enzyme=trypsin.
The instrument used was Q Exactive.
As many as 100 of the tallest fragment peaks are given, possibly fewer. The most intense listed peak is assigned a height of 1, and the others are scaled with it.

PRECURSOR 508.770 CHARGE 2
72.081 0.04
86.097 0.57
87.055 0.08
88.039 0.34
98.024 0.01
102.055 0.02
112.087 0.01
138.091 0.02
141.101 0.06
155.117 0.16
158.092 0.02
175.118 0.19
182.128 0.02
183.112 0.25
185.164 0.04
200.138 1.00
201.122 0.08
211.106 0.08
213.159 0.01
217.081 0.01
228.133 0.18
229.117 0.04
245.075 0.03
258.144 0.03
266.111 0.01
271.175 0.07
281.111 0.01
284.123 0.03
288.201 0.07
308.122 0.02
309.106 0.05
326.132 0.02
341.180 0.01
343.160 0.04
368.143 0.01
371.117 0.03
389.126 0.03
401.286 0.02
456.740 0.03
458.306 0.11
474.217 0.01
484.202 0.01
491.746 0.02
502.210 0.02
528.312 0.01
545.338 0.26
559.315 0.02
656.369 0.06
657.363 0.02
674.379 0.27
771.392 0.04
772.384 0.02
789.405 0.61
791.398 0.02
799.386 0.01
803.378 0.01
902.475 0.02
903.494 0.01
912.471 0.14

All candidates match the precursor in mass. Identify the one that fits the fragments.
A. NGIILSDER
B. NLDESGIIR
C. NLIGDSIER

Answer: B
Looking at matched b and y ions, we get 1 for A, 9 for B and 3 for C.

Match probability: 99%
Peak labels:
- y1, 175.12
- y2, 288.20
- y3, 401.29
- y4, 458.31
- y5, 545.34
- y6, 674.38
- y7, 789.41
- b2, 228.13
- b3, 343.16
- y1-NH3, 158.09
- y2-NH3, 271.18
- y5-NH3, 528.31
- y6-H2O, 656.37
- y7-H2O, 771.39
- y7-NH3, 772.38
- b2-NH3, 211.11
- b3-NH3, 326.13
- a1, 87.06
- a2, 200.14
- internal-LD-CO, 201.12
- internal-ES, 217.08
- internal-LD, 229.12
- internal-DE, 245.08
- internal-SGI, 258.14
- internal-DESG, 389.13
- immonium L/I, 86.10
- immonium D, 88.04
- immonium E, 102.06
- immonium R-NH3, 112.09